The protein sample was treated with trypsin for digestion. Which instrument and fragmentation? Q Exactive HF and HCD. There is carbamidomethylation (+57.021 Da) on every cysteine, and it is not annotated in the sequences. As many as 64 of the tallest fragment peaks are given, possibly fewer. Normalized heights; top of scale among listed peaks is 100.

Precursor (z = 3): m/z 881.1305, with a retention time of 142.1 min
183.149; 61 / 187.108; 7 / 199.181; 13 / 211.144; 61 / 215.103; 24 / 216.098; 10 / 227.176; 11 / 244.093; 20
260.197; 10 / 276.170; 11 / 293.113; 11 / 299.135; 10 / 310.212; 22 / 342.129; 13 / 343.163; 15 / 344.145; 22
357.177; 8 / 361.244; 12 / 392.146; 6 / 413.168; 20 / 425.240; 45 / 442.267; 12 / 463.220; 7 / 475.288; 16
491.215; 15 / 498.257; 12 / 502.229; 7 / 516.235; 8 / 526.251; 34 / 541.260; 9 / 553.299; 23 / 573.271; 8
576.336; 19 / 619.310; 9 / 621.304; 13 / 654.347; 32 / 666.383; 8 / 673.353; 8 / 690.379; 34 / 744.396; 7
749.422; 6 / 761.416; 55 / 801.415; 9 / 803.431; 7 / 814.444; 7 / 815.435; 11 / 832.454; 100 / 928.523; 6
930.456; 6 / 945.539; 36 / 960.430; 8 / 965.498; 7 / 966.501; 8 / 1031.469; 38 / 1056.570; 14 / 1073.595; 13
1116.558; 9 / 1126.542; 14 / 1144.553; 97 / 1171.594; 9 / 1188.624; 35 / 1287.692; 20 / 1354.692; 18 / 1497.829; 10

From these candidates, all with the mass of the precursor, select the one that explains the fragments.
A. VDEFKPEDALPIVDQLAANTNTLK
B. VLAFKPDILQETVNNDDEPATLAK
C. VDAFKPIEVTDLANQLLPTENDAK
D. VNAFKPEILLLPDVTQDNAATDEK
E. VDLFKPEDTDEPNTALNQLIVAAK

A (VDEFKPEDALPIVDQLAANTNTLK).

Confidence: 99%
Peaks accounted for:
183.149	internal-LP-CO
187.108	a2+
211.144	internal-LP
215.103	b2+
216.098	internal-NT
244.093	internal-DQ
260.197	y2+
276.170	internal-FK
310.212	internal-PIV
342.129	internal-PED
343.163	internal-VDQ
344.145	b3+
357.177	internal-DQL
361.244	y3+
392.146	internal-DEF
413.168	internal-PEDA
425.240	internal-PIVD
463.220	a4+
475.288	y4+
491.215	b4+
516.235	b9++
526.251	internal-PEDAL
553.299	internal-PIVDQ
576.336	y5+
619.310	b5+
621.304	b11++
666.383	internal-PIVDQL
673.353	y6-NH3+
690.379	y6+
744.396	y7-NH3+
749.422	y14++
761.416	y7+
814.444	y8-H2O+
815.435	y8-NH3+
832.454	y8+
945.539	y9+
960.430	b8+
1031.469	b9+
1056.570	y10-NH3+
1073.595	y10+
1116.558	a10+
1126.542	b10-H2O+
1144.553	b10+
1171.594	y11-NH3+
1188.624	y11+
1287.692	y12+
1354.692	b12+
1497.829	y14+